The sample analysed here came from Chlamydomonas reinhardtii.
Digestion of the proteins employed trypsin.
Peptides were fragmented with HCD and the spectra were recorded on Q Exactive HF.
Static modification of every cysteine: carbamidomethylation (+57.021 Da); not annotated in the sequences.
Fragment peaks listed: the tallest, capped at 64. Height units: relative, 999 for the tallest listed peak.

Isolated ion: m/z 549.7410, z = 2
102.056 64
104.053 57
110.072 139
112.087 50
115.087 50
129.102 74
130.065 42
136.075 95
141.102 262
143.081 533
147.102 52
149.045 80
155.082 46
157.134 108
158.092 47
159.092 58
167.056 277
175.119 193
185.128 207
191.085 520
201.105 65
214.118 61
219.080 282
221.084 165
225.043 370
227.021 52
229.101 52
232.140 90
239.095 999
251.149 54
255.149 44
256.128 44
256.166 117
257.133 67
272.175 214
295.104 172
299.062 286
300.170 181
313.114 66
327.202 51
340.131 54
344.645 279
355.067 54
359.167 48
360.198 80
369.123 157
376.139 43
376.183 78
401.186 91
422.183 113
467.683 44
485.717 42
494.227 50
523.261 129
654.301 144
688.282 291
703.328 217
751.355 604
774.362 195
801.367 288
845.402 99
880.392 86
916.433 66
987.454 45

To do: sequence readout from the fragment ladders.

Precursor m/z 549.7410, charge 2+, neutral mass 1097.467 Da.

Beginning at water plus a proton (19.018), read the y ions from the C-terminus:
y1 175.119: +156.101 = R
y2 232.140: +57.021 = G
y3 360.198: +128.058 = Q
y4 523.261: +163.063 = Y
y5 654.301: +131.040 = M
y6 751.355: +97.054 = P
y7 880.392: +129.037 = E
Whole peptide (MH+) minus the last y ion: 218.08 = perhaps A + M(+15.99), or M + S (order unknown)

Together the steps give [gap 218.08]EPMYQGR, with each open stretch written as its mass.

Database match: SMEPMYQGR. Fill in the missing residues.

218.08: SM, 218.073 by calculation
Its calculated mass is 1097.463 Da, and the precursor gives 1097.467.

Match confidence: very high
Assignments:
imm(E) 102.056
imm(M) 104.053
imm(R-NH3) 112.087
imm(Y) 136.075
y1-NH3 158.092
y1 175.119
a2 191.085
b2 219.080
y2 232.140
y3 360.198
y6 2+ 376.183
y4 523.261
y5 654.301
y6 751.355
y7 880.392